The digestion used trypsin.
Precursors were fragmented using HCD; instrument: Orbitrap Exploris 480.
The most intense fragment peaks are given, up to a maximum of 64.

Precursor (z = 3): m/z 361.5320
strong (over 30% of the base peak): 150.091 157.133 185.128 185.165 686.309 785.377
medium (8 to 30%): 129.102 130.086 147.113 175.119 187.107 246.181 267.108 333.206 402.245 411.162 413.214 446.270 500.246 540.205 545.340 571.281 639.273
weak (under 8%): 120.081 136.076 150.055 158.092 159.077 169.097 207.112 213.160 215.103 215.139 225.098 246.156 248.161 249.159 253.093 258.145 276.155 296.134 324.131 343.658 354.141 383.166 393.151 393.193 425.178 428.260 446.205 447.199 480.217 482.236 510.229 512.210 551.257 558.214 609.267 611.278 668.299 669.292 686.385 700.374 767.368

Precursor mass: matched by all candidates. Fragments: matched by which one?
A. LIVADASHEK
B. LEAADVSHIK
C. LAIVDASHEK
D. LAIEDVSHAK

Answer: C (LAIVDASHEK). Matching the b and y ions to the spectrum gives 8 for A, 1 for B, 11 for C and 4 for D.

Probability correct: 99%
Fragment assignments: 157.133: a2, 686.309: y6, 785.377: y7, 185.128: b2, 185.165: IV-CO internal, 571.281: y5, 147.113: y1, 413.214: y3, 500.246: y4, 129.102: y1-H2O, 187.107: VD-CO internal, 411.162: DASH internal, 130.086: y1-NH3, 267.108: HE internal, 482.236: y4-H2O, 225.098: SH internal, 276.155: y2, 215.103: VD internal, 213.160: IV internal, 258.145: y2-H2O, 425.178: ASHE internal, 668.299: y6-H2O, 343.658: y6²⁺, 354.141: SHE internal, 393.193: y7²⁺, 767.368: y7-H2O, 159.077: AS internal, 296.134: ASH internal, 207.112: y3²⁺